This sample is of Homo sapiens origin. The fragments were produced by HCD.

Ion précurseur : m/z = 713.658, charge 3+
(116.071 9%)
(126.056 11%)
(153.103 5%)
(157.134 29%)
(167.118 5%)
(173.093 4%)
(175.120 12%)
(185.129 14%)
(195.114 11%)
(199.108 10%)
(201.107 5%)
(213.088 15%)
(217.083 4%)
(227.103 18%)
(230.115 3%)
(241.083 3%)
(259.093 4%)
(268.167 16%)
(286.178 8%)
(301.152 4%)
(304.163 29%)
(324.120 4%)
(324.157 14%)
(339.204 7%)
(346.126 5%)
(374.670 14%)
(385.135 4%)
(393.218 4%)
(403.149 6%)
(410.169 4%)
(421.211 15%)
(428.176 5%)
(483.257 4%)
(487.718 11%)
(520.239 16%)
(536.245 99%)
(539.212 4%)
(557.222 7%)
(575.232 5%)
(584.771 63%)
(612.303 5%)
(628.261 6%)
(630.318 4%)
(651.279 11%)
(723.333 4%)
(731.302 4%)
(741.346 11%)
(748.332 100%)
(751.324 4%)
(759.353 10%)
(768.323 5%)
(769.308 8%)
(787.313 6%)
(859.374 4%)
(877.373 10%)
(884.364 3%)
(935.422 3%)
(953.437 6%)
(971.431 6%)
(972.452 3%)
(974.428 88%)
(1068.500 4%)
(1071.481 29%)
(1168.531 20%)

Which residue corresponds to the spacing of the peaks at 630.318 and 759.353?
The residue mass of glutamate (E) is 129.043, which matches the gap of 129.035.

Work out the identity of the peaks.
- 748.332: y6
- 536.245: y9 2+
- 974.428: y8
- 584.771: y10 2+
- 304.163: y2
- 157.134: a2
- 1071.481: y9
- 1168.531: y10
- 227.103: int(EP)
- 268.167: b3-H2O
- 520.239: y4
- 421.211: int(PPPE)
- 213.088: int(PD)
- 374.670: y6 2+
- 185.129: b2
- 324.157: int(PPE)
- 175.120: y1
- 651.279: y5
- 487.718: y8 2+
- 741.346: b8-H2O
- 195.114: int(PP)
- 759.353: b8
- 877.373: y7
- 199.108: int(EP-CO)
- 286.178: b3
- 339.204: b4-H2O
- 971.431: b10
- 403.149: int(GSEE)
- 167.118: b2-H2O
- 346.126: int(SEE)
- 612.303: b7-H2O
- 483.257: b6-H2O
- 259.093: int(EE)
- 217.083: int(SE)
- 731.302: y6-NH3
- 173.093: int(TA)
- 630.318: b7
- 241.083: int(EE-H2O)
- 230.115: int(TAG)

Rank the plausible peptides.
1. AITAGSEEPDPPPEPMSEER, very high

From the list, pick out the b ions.
b2, b3, b7, b8 and b10.